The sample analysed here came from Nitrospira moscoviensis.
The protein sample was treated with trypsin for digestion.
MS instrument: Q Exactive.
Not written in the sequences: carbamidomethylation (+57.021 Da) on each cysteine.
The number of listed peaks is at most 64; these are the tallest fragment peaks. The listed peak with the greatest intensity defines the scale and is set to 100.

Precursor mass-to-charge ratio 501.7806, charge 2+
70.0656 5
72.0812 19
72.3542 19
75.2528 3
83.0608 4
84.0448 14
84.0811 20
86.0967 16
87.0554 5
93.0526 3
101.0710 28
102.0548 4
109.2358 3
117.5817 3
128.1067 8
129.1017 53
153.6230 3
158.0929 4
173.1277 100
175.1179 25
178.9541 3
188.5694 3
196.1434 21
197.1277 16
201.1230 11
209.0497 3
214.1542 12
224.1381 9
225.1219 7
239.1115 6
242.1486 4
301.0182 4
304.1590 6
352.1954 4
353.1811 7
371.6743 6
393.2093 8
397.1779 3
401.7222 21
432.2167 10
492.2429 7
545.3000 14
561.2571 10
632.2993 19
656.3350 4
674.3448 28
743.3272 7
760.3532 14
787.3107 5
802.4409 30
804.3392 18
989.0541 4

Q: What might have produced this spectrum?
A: {"TVKEQIER": "99%"}

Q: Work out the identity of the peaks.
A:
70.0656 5 n/a
72.0812 19 V immonium
72.3542 19 n/a
75.2528 3 n/a
83.0608 4 n/a
84.0448 14 E-H2O immonium
84.0811 20 K-NH3 immonium
86.0967 16 L/I immonium
87.0554 5 n/a
93.0526 3 n/a
101.0710 28 Q immonium
102.0548 4 E immonium
109.2358 3 n/a
117.5817 3 n/a
128.1067 8 n/a
129.1017 53 n/a
153.6230 3 n/a
158.0929 4 y1-NH3
173.1277 100 a2
175.1179 25 y1
178.9541 3 n/a
188.5694 3 n/a
196.1434 21 n/a
197.1277 16 n/a
201.1230 11 b2
209.0497 3 n/a
214.1542 12 int. QI-CO
224.1381 9 n/a
225.1219 7 n/a
239.1115 6 n/a
242.1486 4 int. QI
301.0182 4 n/a
304.1590 6 y2
352.1954 4 n/a
353.1811 7 n/a
371.6743 6 n/a
393.2093 8 y6-NH3(2+)
397.1779 3 n/a
401.7222 21 y6(2+)
432.2167 10 n/a
492.2429 7 n/a
545.3000 14 y4
561.2571 10 n/a
632.2993 19 n/a
656.3350 4 y5-H2O
674.3448 28 y5
743.3272 7 n/a
760.3532 14 n/a
787.3107 5 n/a
802.4409 30 y6
804.3392 18 n/a
989.0541 4 n/a